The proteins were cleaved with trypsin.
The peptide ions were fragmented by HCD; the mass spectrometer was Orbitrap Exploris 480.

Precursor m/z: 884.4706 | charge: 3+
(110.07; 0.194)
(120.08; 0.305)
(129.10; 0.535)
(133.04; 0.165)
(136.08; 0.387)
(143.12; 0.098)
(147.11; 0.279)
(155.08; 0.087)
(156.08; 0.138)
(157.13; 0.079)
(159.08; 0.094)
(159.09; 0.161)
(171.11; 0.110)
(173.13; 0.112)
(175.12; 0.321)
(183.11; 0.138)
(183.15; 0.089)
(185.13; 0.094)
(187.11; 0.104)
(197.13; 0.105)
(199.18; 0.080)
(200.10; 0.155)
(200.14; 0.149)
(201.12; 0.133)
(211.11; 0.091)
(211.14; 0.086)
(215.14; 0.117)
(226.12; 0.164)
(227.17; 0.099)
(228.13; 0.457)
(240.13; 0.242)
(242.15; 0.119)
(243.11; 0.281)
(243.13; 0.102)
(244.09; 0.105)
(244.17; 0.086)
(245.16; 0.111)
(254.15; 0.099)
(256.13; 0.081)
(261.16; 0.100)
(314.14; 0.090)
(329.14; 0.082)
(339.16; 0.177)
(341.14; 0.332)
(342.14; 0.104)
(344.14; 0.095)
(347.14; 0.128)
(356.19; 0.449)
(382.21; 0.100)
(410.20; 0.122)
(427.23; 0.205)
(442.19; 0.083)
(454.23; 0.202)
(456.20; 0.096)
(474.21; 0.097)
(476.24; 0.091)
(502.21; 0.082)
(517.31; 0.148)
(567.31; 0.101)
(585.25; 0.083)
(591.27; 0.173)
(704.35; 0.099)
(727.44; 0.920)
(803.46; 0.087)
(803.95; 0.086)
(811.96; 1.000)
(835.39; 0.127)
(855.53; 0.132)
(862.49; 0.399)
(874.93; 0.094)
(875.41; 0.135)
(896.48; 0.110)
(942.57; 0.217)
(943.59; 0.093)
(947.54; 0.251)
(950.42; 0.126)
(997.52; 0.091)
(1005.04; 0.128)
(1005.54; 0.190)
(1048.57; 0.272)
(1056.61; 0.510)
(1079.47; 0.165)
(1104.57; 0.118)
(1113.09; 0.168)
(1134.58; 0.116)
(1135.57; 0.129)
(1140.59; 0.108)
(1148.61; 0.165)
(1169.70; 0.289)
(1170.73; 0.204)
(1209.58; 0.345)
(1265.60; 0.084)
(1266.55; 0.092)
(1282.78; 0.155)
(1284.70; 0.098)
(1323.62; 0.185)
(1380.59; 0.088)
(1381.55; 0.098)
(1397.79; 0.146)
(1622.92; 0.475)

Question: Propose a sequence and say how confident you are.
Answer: LNQAESDGLTPQDLINSKPISAAIR
Posterior probability: 0.99

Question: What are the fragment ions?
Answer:
811.96 y15 2+
727.44 y7
1056.61 y10
1622.92 y15
228.13 b2
356.19 b3
862.49 y16 2+
341.14 internal PQD
175.12 y1
1169.70 y11
243.11 internal NQ
1048.57 y20 2+
947.54 y18 2+
942.57 y9
427.23 b4
454.23 internal PQDL
1005.54 y19 2+ isotope
339.16 b3-NH3
1113.09 y21 2+
1148.61 y22 2+
226.12 internal PQ
1282.78 y12
200.10 internal QA
200.14 a2
517.31 y5
183.11 internal IS-H2O
201.12 internal IS
855.53 y8
1005.04 y19 2+
410.20 b4-NH3
1104.57 y21-NH3 2+
215.14 internal LT
173.13 internal IS-CO
171.11 internal GL
197.13 internal LT-H2O
244.09 internal QD
567.31 internal PQDLI
227.17 internal LI
143.12 internal GL-CO
185.13 internal AI
211.11 b2-NH3
314.14 internal NQA
183.15 internal PI-CO
211.14 internal PI
329.14 internal QAE
199.18 internal LI-CO
157.13 internal AI-CO
Another precursor seems to contribute: ASVEDWEDMIDTNNK/2 at m/z 883.88, with y1 147.11, b2 159.08, y2 261.16, b5 502.21, y6 704.35, y7 835.39, y8 950.42, y9 1079.47